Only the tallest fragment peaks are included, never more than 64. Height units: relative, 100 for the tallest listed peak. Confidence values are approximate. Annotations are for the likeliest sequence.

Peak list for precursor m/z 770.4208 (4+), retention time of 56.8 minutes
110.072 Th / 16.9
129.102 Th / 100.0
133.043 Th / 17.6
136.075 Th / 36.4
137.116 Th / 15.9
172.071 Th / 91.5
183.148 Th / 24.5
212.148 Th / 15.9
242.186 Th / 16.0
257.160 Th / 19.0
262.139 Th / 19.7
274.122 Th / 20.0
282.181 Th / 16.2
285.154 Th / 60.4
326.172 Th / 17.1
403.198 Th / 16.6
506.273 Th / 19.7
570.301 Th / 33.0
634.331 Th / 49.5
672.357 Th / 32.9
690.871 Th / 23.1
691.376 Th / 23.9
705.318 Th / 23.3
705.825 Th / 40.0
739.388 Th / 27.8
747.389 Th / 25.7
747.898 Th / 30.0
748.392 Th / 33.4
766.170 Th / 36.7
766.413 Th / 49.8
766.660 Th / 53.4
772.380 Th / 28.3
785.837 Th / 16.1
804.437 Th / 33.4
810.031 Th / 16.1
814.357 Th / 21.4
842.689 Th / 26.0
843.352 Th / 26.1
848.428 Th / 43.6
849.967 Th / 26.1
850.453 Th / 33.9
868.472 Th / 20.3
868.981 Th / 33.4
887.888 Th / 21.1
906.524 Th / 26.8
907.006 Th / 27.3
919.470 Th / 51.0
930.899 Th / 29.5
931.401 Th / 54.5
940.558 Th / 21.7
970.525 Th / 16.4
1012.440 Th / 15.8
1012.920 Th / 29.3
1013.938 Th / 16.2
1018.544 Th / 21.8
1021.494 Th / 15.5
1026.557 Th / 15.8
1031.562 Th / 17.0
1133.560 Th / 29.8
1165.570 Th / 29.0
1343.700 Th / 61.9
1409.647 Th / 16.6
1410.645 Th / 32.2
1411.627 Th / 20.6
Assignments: 262.139 = y2, 747.389 = y6, 848.428 = y7, 919.470 = y8, 1018.544 = y9, 1133.560 = y10, 1343.700 = y12, 672.357 = y12(2+), 849.967 = y15(2+), 906.524 = y16(2+), 970.525 = y17(2+), 506.273 = b8(2+), 570.301 = b9(2+), 634.331 = b10(2+), 690.871 = b11(2+), 747.898 = b12(2+), 804.437 = b13(2+), 868.472 = b14(2+), 129.102 = y1-H2O, 739.388 = b12-NH3(2+), 766.170 = parent-NH3(4+), 326.172 = internal PID, 133.043 = C(cam) immonium, 691.376 = b11(2+) 13C, 868.981 = b14(2+) 13C
ID: KRIPINC[Carbamidomethyl]EQQINLKPIDVATDEIKDK (99%)
Modifications: carbamidomethylation on C7
Molecular formula: C133H228N38O43S
Precursor mass error: -0.1 ppm
Backbone bonds with an ion: 13 of 25

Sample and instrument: The sample under study is from Homo sapiens. Experimental condition: extract: whole proteome; method: triplex SILAC (light/medium/heavy), basic reversed-phase fractionation, Q Exactive; silac mix: light lenalidomide 1 uM, medium lenalidomide 10 uM, heavy DMSO; fraction: 07. The enzyme used for digestion was trypsin. Fragmentation used: HCD.